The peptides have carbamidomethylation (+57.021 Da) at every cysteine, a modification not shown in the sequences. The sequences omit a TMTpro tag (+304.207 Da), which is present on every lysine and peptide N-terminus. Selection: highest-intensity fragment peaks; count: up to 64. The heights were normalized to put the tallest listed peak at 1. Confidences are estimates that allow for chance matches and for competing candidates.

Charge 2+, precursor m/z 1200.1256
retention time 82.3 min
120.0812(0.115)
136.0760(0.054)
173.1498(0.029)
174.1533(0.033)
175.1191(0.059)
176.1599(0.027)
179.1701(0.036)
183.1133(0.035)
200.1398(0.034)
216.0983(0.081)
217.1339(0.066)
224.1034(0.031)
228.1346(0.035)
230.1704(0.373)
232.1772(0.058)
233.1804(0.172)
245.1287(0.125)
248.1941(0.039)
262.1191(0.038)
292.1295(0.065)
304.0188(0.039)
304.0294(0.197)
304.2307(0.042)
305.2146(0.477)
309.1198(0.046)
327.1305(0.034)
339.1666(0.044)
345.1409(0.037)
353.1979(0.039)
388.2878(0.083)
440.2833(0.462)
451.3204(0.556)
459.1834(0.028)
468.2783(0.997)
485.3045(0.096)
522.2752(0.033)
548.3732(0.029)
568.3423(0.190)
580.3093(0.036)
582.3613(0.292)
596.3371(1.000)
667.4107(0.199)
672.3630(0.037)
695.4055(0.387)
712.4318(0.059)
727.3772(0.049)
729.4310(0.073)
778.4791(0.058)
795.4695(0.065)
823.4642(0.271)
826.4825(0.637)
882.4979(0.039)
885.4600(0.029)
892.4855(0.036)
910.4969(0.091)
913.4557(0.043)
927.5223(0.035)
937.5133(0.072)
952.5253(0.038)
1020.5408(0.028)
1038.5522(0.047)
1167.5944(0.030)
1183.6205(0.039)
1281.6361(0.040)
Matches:
#1 YQVQSQENFEP(ox)FMK (confidence 80%)
#2 YQVQSQENFEPFM(ox)K (confidence 10%)
Source protein: Fatty acid-binding protein, liver (Fabp1, P02692); Protein positions: 7-20; Observed mass: 2398.237 Da
Annotation (first sequence): immonium F (120.08) | immonium Y (136.08) | int. QV-CO (200.14) | int. QS (216.10) | int. QV (228.13) | int. NF (262.12) | whole tag (305.21) | int. SQE-H2O (327.13) | int. SQE (345.14) | a1+ (440.28) | y1+ (451.32) | int. SQEN (459.18) | b1+ (468.28) | a2+ (568.34) | y2+ (582.36) | b2+ (596.34) | a3+ (667.41) | b3+ (695.41) | y3+ (729.43) | a4+ (795.47) | b4+ (823.46) | a5+ (882.50) | b5-H2O+ (892.49) | b5+ (910.50) | b6-H2O+ (1020.54) | b6+ (1038.55) | b7+ (1167.59) | b8+ (1281.64)

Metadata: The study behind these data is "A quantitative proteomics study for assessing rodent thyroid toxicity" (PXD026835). Source organism: Rattus norvegicus. Proteolysis: trypsin. Recorded with HCD fragmentation (instrument: Q Exactive HF).